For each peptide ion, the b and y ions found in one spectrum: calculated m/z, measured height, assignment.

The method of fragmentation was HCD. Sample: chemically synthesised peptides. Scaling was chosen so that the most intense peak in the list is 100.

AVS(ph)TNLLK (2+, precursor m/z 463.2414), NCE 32
[147.113, 91%] y(1)+
[171.113, 76%] b(2)+
[260.197, 65%] y(2)+
[338.111, 12%] b(3)+
[373.281, 33%] y(3)+
[427.723, 11%] y(7)++
[487.324, 28%] y(4)+
[553.202, 5%] b(5)+
[588.372, 53%] y(5)+
[666.286, 3%] b(6)+
[755.370, 100%] y(6)+

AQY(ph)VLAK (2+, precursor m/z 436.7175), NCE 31
[147.113, 52%] y(1)+
[200.103, 39%] b(2)+
[218.150, 72%] y(2)+
[331.234, 42%] y(3)+
[401.199, 6%] y(6)++
[430.302, 20%] y(4)+
[443.133, 32%] b(3)+
[542.201, 17%] b(4)+
[655.285, 6%] b(5)+
[673.332, 100%] y(5)+
[801.391, 9%] y(6)+

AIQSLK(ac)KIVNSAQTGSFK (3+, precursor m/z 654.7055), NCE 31
[147.113, 21%] y(1)+
[185.128, 41%] b(2)+
[294.181, 11%] y(2)+
[313.187, 19%] b(3)+
[381.213, 12%] y(3)+
[406.255, 6%] b(7)++
[438.235, 22%] y(4)+
[539.282, 43%] y(5)+
[640.354, 20%] y(12)++
[667.341, 32%] y(6)+
[683.409, 13%] b(6)+
[725.407, 44%] y(13)++
[738.378, 31%] y(7)+
[781.949, 25%] y(14)++
[811.504, 19%] b(7)+
[825.465, 88%] y(15)++
[889.494, 51%] y(16)++
[924.588, 24%] b(8)+
[939.453, 100%] y(9)+
[1038.521, 55%] y(10)+
[1151.605, 36%] y(11)+
[1279.700, 21%] y(12)+

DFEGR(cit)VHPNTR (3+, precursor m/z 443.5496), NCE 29
[175.119, 11%] y(1)+
[244.135, 5%] y(4)++
[263.103, 21%] b(2)+
[312.664, 20%] y(5)++
[362.198, 25%] y(6)++
[469.252, 32%] y(8)++
[487.262, 100%] y(4)+
[533.773, 24%] y(9)++
[607.307, 9%] y(10)++
[624.321, 50%] y(5)+
[723.390, 32%] y(6)+

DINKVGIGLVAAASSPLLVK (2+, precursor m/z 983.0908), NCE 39
[147.113, 55%] y(1)+
[229.118, 66%] b(2)+
[246.181, 38%] y(2)+
[343.161, 46%] b(3)+
[359.265, 34%] y(3)+
[471.256, 24%] b(4)+
[472.349, 6%] y(4)+
[505.306, 15%] b(10)++
[540.824, 17%] b(11)++
[569.402, 100%] y(5)+
[570.325, 74%] b(5)+
[576.343, 6%] b(12)++
[627.346, 33%] b(6)+
[656.434, 22%] y(6)+
[740.430, 9%] b(7)+
[743.466, 22%] y(7)+
[797.452, 6%] b(8)+
[814.503, 13%] y(8)+
[885.540, 12%] y(9)+
[910.536, 15%] b(9)+
[956.578, 23%] y(10)+
[1009.604, 5%] b(10)+
[1055.646, 11%] y(11)+
[1080.641, 4%] b(11)+
[1225.751, 17%] y(13)+
[1395.857, 10%] y(15)+

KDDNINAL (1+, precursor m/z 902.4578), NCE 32
[244.129, 19%] b(2)+
[359.156, 38%] b(3)+
[473.199, 30%] b(4)+
[586.283, 100%] b(5)+
[700.326, 35%] b(6)+
[771.363, 48%] b(7)+

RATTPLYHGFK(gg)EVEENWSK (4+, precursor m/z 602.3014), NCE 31
[147.113, 16%] y(1)+
[234.145, 24%] y(2)+
[264.150, 4%] b(5)++
[329.193, 3%] b(3)+
[420.224, 13%] y(3)+
[430.241, 33%] b(4)+
[462.914, 6%] b(11)+++
[470.754, 16%] b(8)++
[499.264, 21%] b(9)++
[505.928, 10%] b(12)+++
[534.267, 30%] y(4)+
[535.255, 12%] y(12)+++
[538.951, 7%] b(13)+++
[572.799, 24%] b(10)++
[631.804, 6%] y(9)++
[640.378, 38%] b(6)+
[663.310, 61%] y(5)+
[693.337, 3%] y(16)+++
[693.867, 22%] b(11)++
[705.338, 6%] y(10)++
[733.849, 5%] y(11)++
[758.389, 56%] b(12)++
[792.352, 100%] y(6)+
[802.379, 20%] y(12)++
[803.441, 48%] b(7)+
[807.923, 9%] b(13)++
[883.910, 9%] y(13)++
[891.421, 39%] y(7)+
[936.966, 5%] b(15)++
[940.500, 10%] b(8)+
[988.979, 6%] y(15)++
[1020.463, 17%] y(8)+

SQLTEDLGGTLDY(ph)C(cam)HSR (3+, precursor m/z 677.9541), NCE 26
[175.119, 7%] y(1)+
[216.098, 81%] b(2)+
[329.182, 15%] b(3)+
[430.230, 3%] b(4)+
[515.694, 5%] y(7)++
[559.241, 4%] y(4)+
[566.218, 3%] y(8)++
[594.729, 4%] y(9)++
[623.240, 21%] y(10)++
[679.782, 15%] y(11)++
[737.295, 23%] y(12)++
[801.816, 28%] y(13)++
[852.340, 96%] y(14)++
[908.882, 100%] y(15)++
[917.297, 14%] y(6)+
[1030.381, 10%] y(7)+
[1188.450, 3%] y(9)+
[1245.472, 18%] y(10)+

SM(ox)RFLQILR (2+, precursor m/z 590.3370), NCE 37
[175.119, 100%] y(1)+
[288.203, 14%] y(2)+
[401.287, 14%] y(3)+
[473.303, 14%] y(7)++
[529.346, 29%] y(4)+
[642.430, 36%] y(5)+
[779.387, 7%] b(6)+
[789.498, 64%] y(6)+

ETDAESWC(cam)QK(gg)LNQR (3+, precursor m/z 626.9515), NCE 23
[175.119, 13%] y(1)+
[231.098, 8%] b(2)+
[303.178, 5%] y(2)+
[346.124, 3%] b(3)+
[386.725, 18%] y(5)++
[417.162, 1%] b(4)+
[417.220, 23%] y(3)+
[450.754, 8%] y(6)++
[530.305, 25%] y(4)+
[530.769, 36%] y(7)++
[546.204, 2%] b(5)+
[623.809, 35%] y(8)++
[667.325, 100%] y(9)++
[731.846, 53%] y(10)++
[767.365, 21%] y(11)++
[772.442, 5%] y(5)+
[824.878, 38%] y(12)++
[875.402, 9%] y(13)++
[900.501, 6%] y(6)+
[1060.532, 4%] y(7)+

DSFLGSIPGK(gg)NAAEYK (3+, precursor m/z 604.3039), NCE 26
[147.113, 3%] y(1)+
[203.066, 9%] b(2)+
[310.176, 7%] y(2)+
[350.135, 18%] b(3)+
[439.219, 2%] y(3)+
[463.219, 5%] b(4)+
[510.256, 3%] y(4)+
[520.240, 1%] b(5)+
[546.278, 100%] y(9)++
[581.293, 2%] y(5)+
[602.820, 10%] y(10)++
[607.272, 1%] b(6)+
[646.336, 3%] y(11)++
[674.846, 45%] y(12)++
[695.336, 6%] y(6)+
[731.388, 31%] y(13)++
[804.923, 11%] y(14)++
[994.495, 4%] y(8)+
[1091.548, 38%] y(9)+